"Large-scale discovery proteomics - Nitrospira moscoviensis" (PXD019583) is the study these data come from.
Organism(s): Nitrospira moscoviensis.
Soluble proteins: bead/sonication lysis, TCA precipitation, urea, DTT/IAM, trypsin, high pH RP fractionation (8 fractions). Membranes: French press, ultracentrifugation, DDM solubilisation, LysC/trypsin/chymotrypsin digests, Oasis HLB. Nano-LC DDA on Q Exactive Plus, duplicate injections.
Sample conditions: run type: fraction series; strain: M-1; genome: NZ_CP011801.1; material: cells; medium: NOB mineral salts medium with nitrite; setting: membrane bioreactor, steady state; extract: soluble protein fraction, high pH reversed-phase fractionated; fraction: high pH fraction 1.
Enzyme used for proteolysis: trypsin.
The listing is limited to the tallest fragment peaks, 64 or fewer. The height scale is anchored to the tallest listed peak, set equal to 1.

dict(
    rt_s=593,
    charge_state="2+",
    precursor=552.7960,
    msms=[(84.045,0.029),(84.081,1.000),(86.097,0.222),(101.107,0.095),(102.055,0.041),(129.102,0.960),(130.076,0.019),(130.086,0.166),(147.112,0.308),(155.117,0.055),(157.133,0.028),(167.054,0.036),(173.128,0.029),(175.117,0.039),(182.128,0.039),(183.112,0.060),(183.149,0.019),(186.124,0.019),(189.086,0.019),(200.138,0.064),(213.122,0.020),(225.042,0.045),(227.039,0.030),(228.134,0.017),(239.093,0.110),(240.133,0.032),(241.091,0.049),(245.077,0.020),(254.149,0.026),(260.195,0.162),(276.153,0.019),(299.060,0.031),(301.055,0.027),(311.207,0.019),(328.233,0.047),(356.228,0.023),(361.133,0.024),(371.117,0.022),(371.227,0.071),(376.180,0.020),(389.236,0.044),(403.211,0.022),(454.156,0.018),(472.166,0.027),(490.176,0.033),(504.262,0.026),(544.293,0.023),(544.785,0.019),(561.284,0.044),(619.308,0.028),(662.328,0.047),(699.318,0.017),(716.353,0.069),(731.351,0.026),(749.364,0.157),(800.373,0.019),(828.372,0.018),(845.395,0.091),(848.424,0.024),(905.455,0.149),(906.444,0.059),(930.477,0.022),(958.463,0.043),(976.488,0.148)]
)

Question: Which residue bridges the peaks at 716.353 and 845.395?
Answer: Gap 129.042: glutamate (E), residue mass 129.043.

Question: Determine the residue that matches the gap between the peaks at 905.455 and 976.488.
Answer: For a gap of 71.033, the match is alanine (A), with residue mass 71.037.

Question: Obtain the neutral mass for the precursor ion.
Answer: 1103.577 Da. Working: subtract the proton mass 1.00728 from the m/z, then multiply by 2.

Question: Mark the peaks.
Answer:
y1 +K	147.112
y2 +L	260.195
y3 +E	389.236
y4 +D	504.262
y5 +G	561.284
y6 +T	662.328
y7 +S	749.364
y8 +V	848.424
y9 +G	905.455
y10 +A	976.488
b2 +KA	200.138
b4 +GV	356.228
b8	716.353
b9 +E	845.395
y1-H2O	129.102
y1-NH3	130.086
y3-H2O	371.227
y7-H2O	731.351
b2-H2O	182.128
b2-NH3	183.112
b3-NH3	240.133
b9-NH3	828.372
a1	101.107
a4	328.233
internal ST	189.086
internal AGV	228.134
internal DE	245.077
internal STGD	361.133
E-H2O immonium	84.045
K-NH3 immonium	84.081
L/I immonium	86.097
E immonium	102.055

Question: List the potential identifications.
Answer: KAGVSTGDELK (very high)